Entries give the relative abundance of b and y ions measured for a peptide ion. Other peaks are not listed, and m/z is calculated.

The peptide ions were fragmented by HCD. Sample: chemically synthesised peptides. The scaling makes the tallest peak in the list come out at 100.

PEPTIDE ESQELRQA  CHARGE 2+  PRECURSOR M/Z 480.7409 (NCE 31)
744.400, 33 <y6>
616.341, 100 <y5>
487.299, 79 <y4>
374.215, 48 <y3>
218.114, 11 <y2>

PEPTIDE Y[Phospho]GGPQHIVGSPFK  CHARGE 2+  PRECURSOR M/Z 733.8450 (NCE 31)
1320.577, 24 <b12>
1109.610, 6 <y10>
1076.456, 32 <b10>
1012.557, 3 <y9>
989.424, 22 <b9>
932.403, 62 <b8>
884.499, 51 <y8>
833.334, 63 <b7>
747.440, 42 <y7>
720.250, 52 <b6>
634.356, 59 <y6>
612.330, 25 <y12 2+>
587.258, 6 <b11 2+>
583.819, 57 <y11 2+>
583.191, 12 <b5>
555.309, 34 <y10 2+>
538.732, 7 <b10 2+>
535.287, 70 <y5>
495.216, 2 <b9 2+>
478.266, 21 <y4>
466.705, 2 <b8 2+>
442.753, 3 <y8 2+>
391.234, 100 <y3>
358.080, 8 <b3>
301.058, 8 <b2>
294.181, 22 <y2>
147.113, 50 <y1>

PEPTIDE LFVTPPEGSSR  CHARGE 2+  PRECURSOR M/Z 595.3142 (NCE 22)
1076.537, 1 <y10>
929.469, 33 <y9>
830.400, 46 <y8>
729.353, 100 <y7>
632.300, 6 <y6>
558.329, 2 <b5>
538.772, 4 <y10 2+>
465.238, 9 <y9 2+>
461.276, 40 <b4>
415.704, 13 <y8 2+>
406.204, 1 <y4>
365.180, 62 <y7 2+>
360.228, 30 <b3>
261.160, 64 <b2>

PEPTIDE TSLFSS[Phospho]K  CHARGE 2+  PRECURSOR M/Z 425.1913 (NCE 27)
748.328, 27 <y6>
661.296, 63 <y5>
548.212, 47 <y4>
401.143, 9 <y3>
302.171, 11 <b3>
189.087, 100 <b2>
147.113, 81 <y1>